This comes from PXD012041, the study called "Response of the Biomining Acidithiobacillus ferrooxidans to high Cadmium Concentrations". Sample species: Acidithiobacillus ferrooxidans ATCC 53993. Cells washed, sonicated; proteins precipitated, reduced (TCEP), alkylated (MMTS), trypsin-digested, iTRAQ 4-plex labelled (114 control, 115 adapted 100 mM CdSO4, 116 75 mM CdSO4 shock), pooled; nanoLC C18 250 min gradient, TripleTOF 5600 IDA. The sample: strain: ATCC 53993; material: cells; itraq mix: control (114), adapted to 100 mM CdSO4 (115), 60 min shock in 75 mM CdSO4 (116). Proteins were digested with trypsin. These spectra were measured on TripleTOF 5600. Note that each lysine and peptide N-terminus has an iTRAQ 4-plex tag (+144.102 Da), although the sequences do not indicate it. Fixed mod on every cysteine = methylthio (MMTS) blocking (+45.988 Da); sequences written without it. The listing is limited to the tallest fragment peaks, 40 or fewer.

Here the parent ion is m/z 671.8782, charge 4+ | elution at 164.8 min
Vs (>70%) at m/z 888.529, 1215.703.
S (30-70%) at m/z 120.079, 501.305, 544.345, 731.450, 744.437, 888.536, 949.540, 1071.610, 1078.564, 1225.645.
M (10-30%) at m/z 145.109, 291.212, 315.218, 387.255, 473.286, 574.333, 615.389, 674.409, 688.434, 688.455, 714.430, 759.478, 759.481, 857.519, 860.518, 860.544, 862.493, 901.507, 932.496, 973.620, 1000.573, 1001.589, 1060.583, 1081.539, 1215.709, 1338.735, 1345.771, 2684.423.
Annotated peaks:
731.450 y5
862.493 y6 +M
949.540 y7 +S
1078.564 y8 +E
1225.645 y9 +F
1338.735 y10 +L
315.218 b2 +AV
688.455 b4 +TK
888.536 b6 +AE
1215.709 b9 +IVD
714.430 y5-NH3
932.496 y7-NH3
1060.583 y8-H2O
860.544 a6
574.333 internal TKAE
120.079 Imm-F
145.109 whole tag
Putative peptide: AVTKAEIVDMLFESMGLNKR, firm, 99%
PTMs: only the fixed ones; Monoisotopic mass: 2683.4766 Da; Matched intensity: 44%; Bond coverage: 10 of 19; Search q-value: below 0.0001; Observed mass: 2683.484 Da; Residues the ladder does not order: A1-V2, T3-K4, A5-E6, I7-D9, G16-R20